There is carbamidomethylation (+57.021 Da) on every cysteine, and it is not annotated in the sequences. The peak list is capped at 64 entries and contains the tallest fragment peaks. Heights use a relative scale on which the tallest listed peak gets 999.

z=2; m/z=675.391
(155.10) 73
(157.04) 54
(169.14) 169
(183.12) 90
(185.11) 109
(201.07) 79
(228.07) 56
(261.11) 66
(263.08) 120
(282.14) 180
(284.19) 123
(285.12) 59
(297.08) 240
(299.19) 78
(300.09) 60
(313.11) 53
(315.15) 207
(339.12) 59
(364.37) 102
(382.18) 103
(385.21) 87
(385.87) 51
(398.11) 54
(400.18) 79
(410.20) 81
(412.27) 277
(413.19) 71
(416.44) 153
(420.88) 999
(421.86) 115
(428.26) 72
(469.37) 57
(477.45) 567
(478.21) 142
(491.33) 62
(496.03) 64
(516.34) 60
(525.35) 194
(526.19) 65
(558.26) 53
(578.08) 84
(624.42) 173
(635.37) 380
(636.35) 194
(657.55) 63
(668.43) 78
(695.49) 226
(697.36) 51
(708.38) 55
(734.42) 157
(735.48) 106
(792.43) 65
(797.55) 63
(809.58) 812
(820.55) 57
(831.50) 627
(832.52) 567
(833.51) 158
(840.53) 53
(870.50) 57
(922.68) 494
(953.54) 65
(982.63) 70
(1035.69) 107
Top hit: EANLLNAVIVQR[Label:13C(6)15N(4)]
Confidence: almost certain, 99%
Mods: a heavy SILAC label on R12; Chemical formula: C52[13C]6H102N14[15N]4O18; Calculated mass: 1348.7702 Da; Bond coverage: 10 of 11; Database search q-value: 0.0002; Organism: Homo sapiens; Observed mass: 1348.767 Da
Explained peaks:
m/z 809.58: y7
m/z 922.68: y8
m/z 412.27: y3
m/z 297.08: b3-H2O
m/z 695.49: y6
m/z 315.15: b3
m/z 525.35: y4
m/z 624.42: y5
m/z 185.11: y1
m/z 1035.69: y9
m/z 183.12: b2-H2O
m/z 410.20: b4-H2O
m/z 201.07: b2
m/z 400.18: a4
m/z 428.26: b4
m/z 413.19: y3 isotope
m/z 526.19: y4 isotope
m/z 792.43: y7-NH3
m/z 797.55: a8
m/z 708.38: b7-H2O
m/z 313.11: y2

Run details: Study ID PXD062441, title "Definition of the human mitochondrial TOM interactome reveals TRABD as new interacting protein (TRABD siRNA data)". The sample analysed here came from Homo sapiens. Sample conditions: strain: HEK293 Flp-In T-REx; material: whole cell lysate; medium: SILAC DMEM high glucose with 10% dialyzed FBS; time: 72 h after siRNA transfection; silac mix: TRABD siRNA versus non-targeting siRNA. The protease used was trypsin. Instrument used: Orbitrap Ascend. Fragmentation used: HCD. Fragment masses are of low resolution, good to about 0.5 m/z.